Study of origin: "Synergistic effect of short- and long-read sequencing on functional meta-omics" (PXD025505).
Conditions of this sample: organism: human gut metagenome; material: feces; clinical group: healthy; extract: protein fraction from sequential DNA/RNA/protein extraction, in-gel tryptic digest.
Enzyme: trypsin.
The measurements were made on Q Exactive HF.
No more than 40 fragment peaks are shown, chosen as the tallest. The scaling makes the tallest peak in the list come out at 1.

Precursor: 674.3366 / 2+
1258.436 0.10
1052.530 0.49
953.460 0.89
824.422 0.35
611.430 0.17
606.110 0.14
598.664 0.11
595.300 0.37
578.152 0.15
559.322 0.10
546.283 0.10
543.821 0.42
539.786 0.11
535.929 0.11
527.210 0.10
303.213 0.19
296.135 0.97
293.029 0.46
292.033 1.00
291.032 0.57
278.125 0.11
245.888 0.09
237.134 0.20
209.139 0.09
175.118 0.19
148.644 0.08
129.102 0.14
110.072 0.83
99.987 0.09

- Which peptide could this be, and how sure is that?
  1. SAHVEYQTEKR: near certain

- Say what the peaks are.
  imm H = 110.072 | y(1)+ = 175.118 | internal-HV-CO = 209.139 | internal-HV = 237.134 | b(3)-H2O+ = 278.125 | b(3)+ = 296.135 | y(2)+ = 303.213 | y(9)++ = 595.300 | y(6)+ = 824.422 | y(7)+ = 953.460 | y(8)+ = 1052.530

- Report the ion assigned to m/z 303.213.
  m/z 303.213 is labelled y(2)+, which refers to the last 2 residues (KR), charge 1+.

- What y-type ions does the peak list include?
  y1, y2, y6, y7, y8 and y9.

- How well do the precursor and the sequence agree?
  Theory gives m/z 674.3362; the error is then +0.6 ppm.

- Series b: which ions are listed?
  b3.